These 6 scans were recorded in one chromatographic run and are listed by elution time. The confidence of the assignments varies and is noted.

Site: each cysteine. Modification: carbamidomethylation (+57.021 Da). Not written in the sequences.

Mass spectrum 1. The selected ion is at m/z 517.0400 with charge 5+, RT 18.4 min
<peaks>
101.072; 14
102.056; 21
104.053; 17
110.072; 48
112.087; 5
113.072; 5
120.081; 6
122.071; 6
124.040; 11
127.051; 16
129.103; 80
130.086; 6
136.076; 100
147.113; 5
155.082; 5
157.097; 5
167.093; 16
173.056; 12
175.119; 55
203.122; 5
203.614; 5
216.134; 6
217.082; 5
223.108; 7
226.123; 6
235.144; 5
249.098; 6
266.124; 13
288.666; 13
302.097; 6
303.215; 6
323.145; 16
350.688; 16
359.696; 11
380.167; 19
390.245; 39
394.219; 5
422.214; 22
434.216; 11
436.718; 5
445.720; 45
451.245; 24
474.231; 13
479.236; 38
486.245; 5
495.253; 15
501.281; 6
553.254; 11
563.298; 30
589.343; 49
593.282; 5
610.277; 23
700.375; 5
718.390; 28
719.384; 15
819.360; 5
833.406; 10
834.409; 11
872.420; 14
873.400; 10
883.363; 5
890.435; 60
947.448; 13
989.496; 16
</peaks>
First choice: HQGVMVGMGQKDCYVGDEAQSKR isolated at M+1
Certainty: very likely, 85%
Also possible: another sequence or form (long shot, 15%)
Interpreted peaks: y1 at 175.12 | y2 at 303.22 | y3 at 390.25 | y5 at 589.34 | y6 at 718.39 | y6++ at 359.70 | y7 at 833.41 | y8 at 890.44 | y8++ at 445.72 | y9 at 989.50 | y9++ at 495.25 | b2 at 266.12 | b3 at 323.15 | b4 at 422.21 | b5 at 553.25 | y4-NH3 at 501.28 | y6-H2O at 700.38 | y6-H2O++ at 350.69 | y8-H2O at 872.42 | y8-NH3 at 873.40 | y8-H2O++ at 436.72 | y9-H2O++ at 486.25 | b2-NH3 at 249.10 | a4 at 394.22 | internal GV-CO at 129.10 | internal GV at 157.10 | internal GD at 173.06 | internal SK at 216.13 | internal GDE at 302.10 | imm Q at 101.07 | imm E at 102.06 | imm M at 104.05 | imm H at 110.07 | imm R-NH3 at 112.09 | imm Y at 136.08 | y7 13C at 834.41

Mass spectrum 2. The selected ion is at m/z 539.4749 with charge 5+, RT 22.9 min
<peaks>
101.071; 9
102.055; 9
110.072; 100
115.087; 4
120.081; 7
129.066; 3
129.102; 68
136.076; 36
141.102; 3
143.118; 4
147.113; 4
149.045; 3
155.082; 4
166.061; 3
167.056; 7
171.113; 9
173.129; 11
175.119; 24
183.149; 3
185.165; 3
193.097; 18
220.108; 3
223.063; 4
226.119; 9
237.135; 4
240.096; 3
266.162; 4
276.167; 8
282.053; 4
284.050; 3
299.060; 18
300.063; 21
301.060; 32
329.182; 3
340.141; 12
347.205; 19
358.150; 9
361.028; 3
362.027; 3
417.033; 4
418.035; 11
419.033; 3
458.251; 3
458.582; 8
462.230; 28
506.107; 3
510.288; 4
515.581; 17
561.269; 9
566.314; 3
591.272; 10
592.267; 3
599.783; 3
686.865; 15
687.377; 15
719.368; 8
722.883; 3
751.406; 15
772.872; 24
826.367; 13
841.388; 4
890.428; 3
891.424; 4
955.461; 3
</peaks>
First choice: GYHKVSLQVHPDRVGEGDKEDATR
Certainty: very likely, 90%
Also possible: nothing close
Interpreted peaks: y1 at 175.12 | y2 at 276.17 | y3 at 347.21 | y4 at 462.23 | y5 at 591.27 | y6 at 719.37 | y8 at 891.42 | y14++ at 772.87 | y14+++ at 515.58 | y15++ at 841.39 | y15+++ at 561.27 | b3 at 358.15 | b3-H2O at 340.14 | b10-H2O++ at 566.31 | a2 at 193.10 | internal VH at 237.14 | internal HK at 266.16 | internal SLQ at 329.18 | imm Q at 101.07 | imm E at 102.06 | imm H at 110.07 | imm Y at 136.08

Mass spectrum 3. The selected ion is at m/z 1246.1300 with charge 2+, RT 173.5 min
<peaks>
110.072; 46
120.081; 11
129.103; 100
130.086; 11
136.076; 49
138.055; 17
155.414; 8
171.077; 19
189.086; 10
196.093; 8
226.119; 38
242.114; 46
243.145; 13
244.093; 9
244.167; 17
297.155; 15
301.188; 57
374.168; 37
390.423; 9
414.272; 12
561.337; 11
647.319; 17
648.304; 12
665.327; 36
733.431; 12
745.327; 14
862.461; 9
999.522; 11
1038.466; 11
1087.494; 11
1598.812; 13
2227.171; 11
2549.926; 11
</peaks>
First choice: STANKYQVFFFGTHETAFLGPK isolated at M+1
Certainty: very likely, 90%
Also possible: nothing close
Interpreted peaks: y2 at 244.17 | y3 at 301.19 | y4 at 414.27 | y5 at 561.34 | y7 at 733.43 | y8 at 862.46 | y9 at 999.52 | y14 at 1598.81 | b2 at 189.09 | b4 at 374.17 | b6 at 665.33 | y1-H2O at 129.10 | y1-NH3 at 130.09 | b2-H2O at 171.08 | b3-H2O at 242.11 | b6-H2O at 647.32 | b6-NH3 at 648.30 | internal NK at 243.15 | imm H at 110.07 | imm F at 120.08 | imm Y at 136.08

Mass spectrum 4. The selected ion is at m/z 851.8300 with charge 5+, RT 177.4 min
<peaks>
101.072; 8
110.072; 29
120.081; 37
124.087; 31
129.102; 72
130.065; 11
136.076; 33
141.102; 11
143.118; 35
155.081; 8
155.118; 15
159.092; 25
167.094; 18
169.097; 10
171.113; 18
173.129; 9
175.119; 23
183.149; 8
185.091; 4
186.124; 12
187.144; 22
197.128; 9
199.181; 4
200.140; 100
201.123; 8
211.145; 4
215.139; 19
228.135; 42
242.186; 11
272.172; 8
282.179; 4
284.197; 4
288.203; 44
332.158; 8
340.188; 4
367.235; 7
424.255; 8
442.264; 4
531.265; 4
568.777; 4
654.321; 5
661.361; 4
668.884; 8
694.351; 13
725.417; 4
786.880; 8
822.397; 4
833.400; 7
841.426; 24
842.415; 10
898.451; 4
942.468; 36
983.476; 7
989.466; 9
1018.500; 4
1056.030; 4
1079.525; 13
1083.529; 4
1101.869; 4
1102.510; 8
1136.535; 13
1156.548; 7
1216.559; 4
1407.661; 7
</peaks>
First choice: RGILTLKYPIEHGIITNWDDM[Oxidation]EKIWHHTFYNELR
Certainty: toss-up, 60%
Also possible: another sequence or form (toss-up, 40%)
Interpreted peaks: y1 at 175.12 | y2 at 288.20 | y5 at 694.35 | y6 at 841.43 | y7 at 942.47 | y8 at 1079.53 | y8-H2O++ at 531.27 | internal GIL at 284.20 | internal PIE at 340.19 | internal IITN at 442.26 | imm H at 110.07 | imm F at 120.08 | imm Y at 136.08 | imm W at 159.09

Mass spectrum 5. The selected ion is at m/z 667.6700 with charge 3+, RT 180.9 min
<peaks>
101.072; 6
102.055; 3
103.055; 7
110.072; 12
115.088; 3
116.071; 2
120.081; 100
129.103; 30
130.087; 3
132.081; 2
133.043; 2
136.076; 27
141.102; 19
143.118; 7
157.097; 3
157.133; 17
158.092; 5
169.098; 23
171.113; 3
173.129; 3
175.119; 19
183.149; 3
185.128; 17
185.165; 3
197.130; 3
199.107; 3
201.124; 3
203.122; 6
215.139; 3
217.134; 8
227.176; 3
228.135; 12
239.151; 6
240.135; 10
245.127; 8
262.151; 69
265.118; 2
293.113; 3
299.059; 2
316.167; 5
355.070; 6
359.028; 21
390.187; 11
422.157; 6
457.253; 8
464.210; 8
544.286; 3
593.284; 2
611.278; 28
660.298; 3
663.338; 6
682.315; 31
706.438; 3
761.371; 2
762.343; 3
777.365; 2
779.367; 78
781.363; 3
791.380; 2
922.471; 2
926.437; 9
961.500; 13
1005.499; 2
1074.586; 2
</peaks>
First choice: LAVQKYEELFPAFSDSR isolated at M+1
Certainty: very likely, 90%
Also possible: nothing close
Interpreted peaks: y1 at 175.12 | y2 at 262.15 | y4 at 464.21 | y5 at 611.28 | y6 at 682.32 | y7 at 779.37 | y7++ at 390.19 | y8 at 926.44 | b2 at 185.13 | b8 at 961.50 | b9 at 1074.59 | y1-NH3 at 158.09 | y2-NH3 at 245.13 | y7-NH3 at 762.34 | a2 at 157.13 | internal PA-CO at 141.10 | internal AV-CO at 143.12 | internal PA at 169.10 | internal AV at 171.11 | internal VQ at 228.14 | internal YE-CO at 265.12 | internal YE at 293.11 | internal FPA at 316.17 | internal YEE at 422.16 | imm Q at 101.07 | imm E at 102.06 | imm F at 120.08 | imm Y at 136.08

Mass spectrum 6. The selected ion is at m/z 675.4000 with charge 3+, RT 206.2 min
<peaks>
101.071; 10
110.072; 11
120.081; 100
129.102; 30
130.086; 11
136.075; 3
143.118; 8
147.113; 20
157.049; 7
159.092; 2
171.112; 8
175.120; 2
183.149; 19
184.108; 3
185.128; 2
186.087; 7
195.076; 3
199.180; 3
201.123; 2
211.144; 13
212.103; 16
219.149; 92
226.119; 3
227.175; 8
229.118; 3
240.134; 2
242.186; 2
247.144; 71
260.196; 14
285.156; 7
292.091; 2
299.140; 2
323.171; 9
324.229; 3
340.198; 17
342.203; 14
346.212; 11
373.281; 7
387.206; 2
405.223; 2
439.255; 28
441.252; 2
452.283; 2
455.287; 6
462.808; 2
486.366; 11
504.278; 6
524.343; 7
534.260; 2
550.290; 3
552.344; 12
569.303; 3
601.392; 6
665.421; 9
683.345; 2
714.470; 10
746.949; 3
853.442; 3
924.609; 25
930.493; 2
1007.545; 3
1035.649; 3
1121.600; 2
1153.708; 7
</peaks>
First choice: VFVAN[Deamidated]PNKTQPILDILLK
Certainty: likely, 65%
Also possible: VFVANPNKTQPILDILLK isolated at M+1 (long shot, 25%); VFVANPN[Deamidated]KTQPILDILLK (long shot, 5%)
Interpreted peaks under the best match: y1 at 147.11 | y2 at 260.20 | y3 at 373.28 | y4 at 486.37 | y5 at 601.39 | y6 at 714.47 | y8 at 924.61 | y8++ at 462.81 | y10 at 1153.71 | y13++ at 746.95 | b2 at 247.14 | b3 at 346.21 | y1-H2O at 129.10 | y1-NH3 at 130.09 | y2-H2O at 242.19 | y9-NH3 at 1035.65 | b8-H2O at 853.44 | a2 at 219.15 | internal VA-CO at 143.12 | internal VA at 171.11 | internal PI-CO at 183.15 | internal PN-CO at 184.11 | internal IL-CO at 199.18 | internal LD-CO at 201.12 | internal PI at 211.14 | internal PN at 212.10 | internal QP at 226.12 | internal IL at 227.18 | internal LD at 229.12 | internal PIL at 324.23 | internal PNK at 340.20 | internal ILD at 342.20 | internal PILD at 439.26 | internal QPIL at 452.28 | internal ILDI at 455.29 | internal PNKTQ at 569.30 | internal PILDIL at 665.42 | imm Q at 101.07 | imm F at 120.08

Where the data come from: The sample originates from Homo sapiens. Conditions of this sample: material: peripheral blood mononuclear cells; treatment: inflammatory stimulation; extract: cytoplasmic protein fraction; method: Q Exactive, shotgun LC-MS/MS. The digest was prepared with trypsin. Precursor fragmentation: HCD.